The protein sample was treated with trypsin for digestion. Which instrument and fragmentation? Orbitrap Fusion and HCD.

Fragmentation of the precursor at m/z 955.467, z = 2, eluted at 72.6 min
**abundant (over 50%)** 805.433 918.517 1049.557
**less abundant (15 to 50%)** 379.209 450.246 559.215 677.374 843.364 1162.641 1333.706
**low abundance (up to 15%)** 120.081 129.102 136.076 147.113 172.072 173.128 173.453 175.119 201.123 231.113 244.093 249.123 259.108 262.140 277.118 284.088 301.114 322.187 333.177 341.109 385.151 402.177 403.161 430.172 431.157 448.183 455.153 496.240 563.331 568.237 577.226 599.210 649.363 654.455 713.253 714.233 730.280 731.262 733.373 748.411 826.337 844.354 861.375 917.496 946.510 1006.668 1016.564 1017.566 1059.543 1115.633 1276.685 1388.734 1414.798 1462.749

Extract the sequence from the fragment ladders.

The precursor's neutral mass is 1908.919 Da, given m/z 955.467 and charge 2+.

y series from the C-terminal end, starting value H2O + H+ (19.018):
y1 175.119: +156.101 = R
y2 322.187: +147.068 = F
y3 379.209: +57.022 = G
y4 450.246: +71.037 = A
y5 563.331: +113.085 = L/I
y6 677.374: +114.043 = N
y7 748.411: +71.037 = A
y8 805.433: +57.022 = G
y9 918.517: +113.084 = L/I
y10 1049.557: +131.040 = M
y11 1162.641: +113.084 = L/I
y12 1276.685: +114.044 = N
y13 1333.706: +57.021 = G
y14 1462.749: +129.043 = E
Going from the last y ion to the whole peptide (MH+): 447.18 = an unassigned stretch

Series: b; read from: N-terminus; start: a proton (1.007):
b2 277.118: +276.111 = maybe E + F; order not shown
b4 448.183: +171.065 = maybe G + N; order not shown
b5 577.226: +129.043 = E
b? 861.375: +284.149 = maybe Q + R; order not shown

Combined: {276.111}{171.065}EGNLMLGANLAGFR. These steps give only the mass of each gap. L is written for L/I.

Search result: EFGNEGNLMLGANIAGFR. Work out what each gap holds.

276.111: EF, 276.111 by calculation
171.065: GN, 171.064 by calculation
Calculated mass 1908.915 Da; observed 1908.919 Da.

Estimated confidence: 0.99
Annotation: 175.119 = y1, 322.187 = y2, 379.209 = y3, 450.246 = y4, 563.331 = y5, 677.374 = y6, 748.411 = y7, 805.433 = y8, 918.517 = y9, 1049.557 = y10, 1162.641 = y11, 1276.685 = y12, 1333.706 = y13, 1462.749 = y14, 277.118 = b2, 448.183 = b4, 577.226 = b5, 861.375 = b8, 259.108 = b2-H2O, 430.172 = b4-H2O, 431.157 = b4-NH3, 559.215 = b5-H2O, 730.280 = b7-H2O, 731.262 = b7-NH3, 843.364 = b8-H2O, 844.354 = b8-NH3, 249.123 = a2, 172.072 = int. GN, 244.093 = int. NE, 301.114 = int. GNE, 120.081 = F immonium